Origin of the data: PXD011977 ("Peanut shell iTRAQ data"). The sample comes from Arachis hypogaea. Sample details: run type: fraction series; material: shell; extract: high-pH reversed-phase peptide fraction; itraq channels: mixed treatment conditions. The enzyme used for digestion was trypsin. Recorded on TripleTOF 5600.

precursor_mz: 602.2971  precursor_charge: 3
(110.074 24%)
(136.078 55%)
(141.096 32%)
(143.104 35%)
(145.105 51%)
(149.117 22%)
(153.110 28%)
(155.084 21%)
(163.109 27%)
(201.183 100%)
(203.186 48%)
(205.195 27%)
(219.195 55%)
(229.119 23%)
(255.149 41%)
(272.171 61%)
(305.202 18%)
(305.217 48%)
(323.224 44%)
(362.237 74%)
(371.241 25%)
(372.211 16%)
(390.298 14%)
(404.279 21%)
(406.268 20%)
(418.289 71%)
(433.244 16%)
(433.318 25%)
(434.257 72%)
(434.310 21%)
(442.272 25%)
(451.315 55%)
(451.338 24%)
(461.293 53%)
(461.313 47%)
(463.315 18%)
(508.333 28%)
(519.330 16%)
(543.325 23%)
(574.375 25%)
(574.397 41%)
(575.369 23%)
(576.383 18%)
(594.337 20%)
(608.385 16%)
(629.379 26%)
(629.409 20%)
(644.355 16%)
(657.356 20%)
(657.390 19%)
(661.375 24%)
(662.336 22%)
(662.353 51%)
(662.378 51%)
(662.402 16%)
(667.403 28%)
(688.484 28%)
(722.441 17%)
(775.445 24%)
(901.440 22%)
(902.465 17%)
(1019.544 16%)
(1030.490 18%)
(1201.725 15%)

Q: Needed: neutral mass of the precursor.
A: In daltons, 1803.869, from (m/z − 1.00728) × 3.

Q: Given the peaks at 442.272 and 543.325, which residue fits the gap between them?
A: Difference 101.053, in line with threonine (T) (residue mass 101.048).

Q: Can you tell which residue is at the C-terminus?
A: R, arginine.

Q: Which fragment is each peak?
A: y_2 +PR 272.171; y_3 +V 371.241; y_4 +A 442.272; y_5 +T 543.325; y_6 +N 657.356; y_8 +DE 901.440; y_9 +E 1030.490; b_1 +[iTRAQ8plex]-E 434.257; b_3 +ID 662.378; b_4 +L 775.445; y_2-NH3 255.149; b_3-H2O 644.355; a_1 406.268

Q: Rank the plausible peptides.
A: [iTRAQ8plex]-EIDLEDENTAVPR
Assignment confidence: very strong, 99%

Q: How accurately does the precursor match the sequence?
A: Theory gives m/z 602.3125; the error is then -25.6 ppm.